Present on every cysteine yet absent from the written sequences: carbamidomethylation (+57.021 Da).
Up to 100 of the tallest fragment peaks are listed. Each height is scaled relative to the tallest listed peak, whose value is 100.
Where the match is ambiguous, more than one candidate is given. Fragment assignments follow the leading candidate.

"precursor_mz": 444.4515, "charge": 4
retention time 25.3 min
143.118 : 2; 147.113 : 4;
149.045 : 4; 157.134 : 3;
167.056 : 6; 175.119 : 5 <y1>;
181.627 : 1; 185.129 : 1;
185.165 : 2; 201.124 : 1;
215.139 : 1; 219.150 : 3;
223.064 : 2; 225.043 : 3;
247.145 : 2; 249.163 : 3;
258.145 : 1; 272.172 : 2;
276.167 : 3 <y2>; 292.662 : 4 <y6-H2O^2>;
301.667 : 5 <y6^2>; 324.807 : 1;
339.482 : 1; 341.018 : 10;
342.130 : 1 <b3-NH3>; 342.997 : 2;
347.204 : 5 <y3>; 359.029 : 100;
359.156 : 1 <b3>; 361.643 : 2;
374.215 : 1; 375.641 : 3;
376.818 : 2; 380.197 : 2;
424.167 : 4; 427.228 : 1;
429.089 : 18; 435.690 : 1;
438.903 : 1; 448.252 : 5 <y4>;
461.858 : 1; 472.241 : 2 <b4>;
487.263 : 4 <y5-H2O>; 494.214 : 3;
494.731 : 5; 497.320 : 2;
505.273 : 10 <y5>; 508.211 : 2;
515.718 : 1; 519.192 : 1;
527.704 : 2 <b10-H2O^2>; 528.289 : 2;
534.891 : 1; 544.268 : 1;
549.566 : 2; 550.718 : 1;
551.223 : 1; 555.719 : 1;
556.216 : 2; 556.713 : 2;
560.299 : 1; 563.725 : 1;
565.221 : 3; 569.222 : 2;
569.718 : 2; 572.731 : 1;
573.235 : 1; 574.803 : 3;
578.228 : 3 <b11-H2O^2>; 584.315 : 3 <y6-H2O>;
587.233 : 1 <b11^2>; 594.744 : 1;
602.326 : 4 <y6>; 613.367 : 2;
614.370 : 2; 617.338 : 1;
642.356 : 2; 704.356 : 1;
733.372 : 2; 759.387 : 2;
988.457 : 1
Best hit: KDDLASETSSTPGTATR with a calcium ion in place of two protons (+37.947 Da); the site is not settled - 90%
Neutral mass: 1773.777 Da

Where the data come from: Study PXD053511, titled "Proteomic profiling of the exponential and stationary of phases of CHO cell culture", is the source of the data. Biological source: Cricetulus griseus. Experimental condition: strain: CHO-K1GS (non-antibody producing); material: cell pellet; medium: CD FortiCHO with 4 mM L-glutamine; treatment: cycloheximide before harvest; dose: 100 µg/ml for 5 min; time: 96 h (exponential phase). Proteins were cut into peptides with trypsin. Recorded with HCD fragmentation (instrument: Orbitrap Eclipse).